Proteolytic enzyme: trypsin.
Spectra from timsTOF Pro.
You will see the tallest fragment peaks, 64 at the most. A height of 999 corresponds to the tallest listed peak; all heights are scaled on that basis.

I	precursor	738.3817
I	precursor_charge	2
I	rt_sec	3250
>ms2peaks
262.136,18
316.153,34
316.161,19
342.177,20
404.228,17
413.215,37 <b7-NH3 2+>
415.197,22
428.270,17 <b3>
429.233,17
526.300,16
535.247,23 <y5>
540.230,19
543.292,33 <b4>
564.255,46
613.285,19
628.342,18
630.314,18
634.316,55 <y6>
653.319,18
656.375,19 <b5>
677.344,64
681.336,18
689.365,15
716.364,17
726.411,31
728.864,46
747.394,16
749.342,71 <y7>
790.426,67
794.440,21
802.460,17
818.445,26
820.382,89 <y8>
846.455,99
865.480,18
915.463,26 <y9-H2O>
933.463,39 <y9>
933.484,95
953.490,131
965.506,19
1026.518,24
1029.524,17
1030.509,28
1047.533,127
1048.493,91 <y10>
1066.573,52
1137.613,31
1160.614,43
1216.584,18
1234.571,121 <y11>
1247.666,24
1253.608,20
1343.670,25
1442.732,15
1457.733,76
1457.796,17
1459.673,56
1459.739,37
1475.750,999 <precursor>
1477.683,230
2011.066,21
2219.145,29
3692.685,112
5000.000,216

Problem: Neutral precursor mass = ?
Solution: 1474.749 Da, calculated as (m/z − 1.00728) × 2.

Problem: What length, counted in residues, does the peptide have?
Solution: 13 residues.

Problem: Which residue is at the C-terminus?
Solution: Arginine, written R.

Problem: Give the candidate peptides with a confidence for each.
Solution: KIWDLADVTSDGR - 0.99

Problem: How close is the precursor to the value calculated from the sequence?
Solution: Theoretical m/z 738.3781; mass error +4.9 ppm.

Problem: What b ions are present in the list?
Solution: b3, b4 and b5.

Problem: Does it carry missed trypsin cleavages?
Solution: The count is 1, after K1.